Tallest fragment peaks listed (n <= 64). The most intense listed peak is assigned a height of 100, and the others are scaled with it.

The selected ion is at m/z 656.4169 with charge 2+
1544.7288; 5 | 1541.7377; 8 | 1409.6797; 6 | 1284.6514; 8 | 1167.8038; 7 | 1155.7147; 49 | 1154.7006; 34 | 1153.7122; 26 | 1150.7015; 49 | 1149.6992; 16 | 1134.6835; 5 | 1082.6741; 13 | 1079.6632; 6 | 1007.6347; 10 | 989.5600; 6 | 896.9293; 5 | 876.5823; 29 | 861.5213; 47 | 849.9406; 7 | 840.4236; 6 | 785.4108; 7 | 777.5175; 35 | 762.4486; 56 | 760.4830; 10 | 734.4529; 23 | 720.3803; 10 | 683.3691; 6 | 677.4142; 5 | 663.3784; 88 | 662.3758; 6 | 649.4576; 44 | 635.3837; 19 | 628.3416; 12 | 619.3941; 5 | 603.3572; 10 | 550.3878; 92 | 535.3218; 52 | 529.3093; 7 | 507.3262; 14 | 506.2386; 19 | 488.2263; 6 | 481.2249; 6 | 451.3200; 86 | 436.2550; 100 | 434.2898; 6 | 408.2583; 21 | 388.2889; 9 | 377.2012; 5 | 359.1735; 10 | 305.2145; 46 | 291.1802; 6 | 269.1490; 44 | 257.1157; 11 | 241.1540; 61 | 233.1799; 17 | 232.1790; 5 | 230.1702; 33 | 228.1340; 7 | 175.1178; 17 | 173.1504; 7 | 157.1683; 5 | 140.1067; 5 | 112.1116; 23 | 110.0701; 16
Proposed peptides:
1. (+304.21)-MVVLGGK(+304.21)	75%
2. something unlisted	25%
Labelled peaks:
436.26,b1
451.32,y1
535.32,b2
861.52,b6
305.21,cleaved tag
777.52,y5
876.58,y6
408.26,a1
507.33,a2
760.48,y5-NH3
228.13,int(LGG)
434.29,y1-NH3

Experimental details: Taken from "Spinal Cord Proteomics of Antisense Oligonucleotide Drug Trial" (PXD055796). The biological material was derived from Homo sapiens. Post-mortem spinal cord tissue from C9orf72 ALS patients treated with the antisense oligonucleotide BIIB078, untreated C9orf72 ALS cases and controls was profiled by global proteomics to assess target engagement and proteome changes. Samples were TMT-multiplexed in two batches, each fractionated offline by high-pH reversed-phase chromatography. Recorded for this sample: run type: fraction series; material: spinal cord tissue; extract: high-pH reversed-phase peptide fraction; fraction: 23. Digest: trypsin. Instrument: Orbitrap Astral; fragmentation: HCD.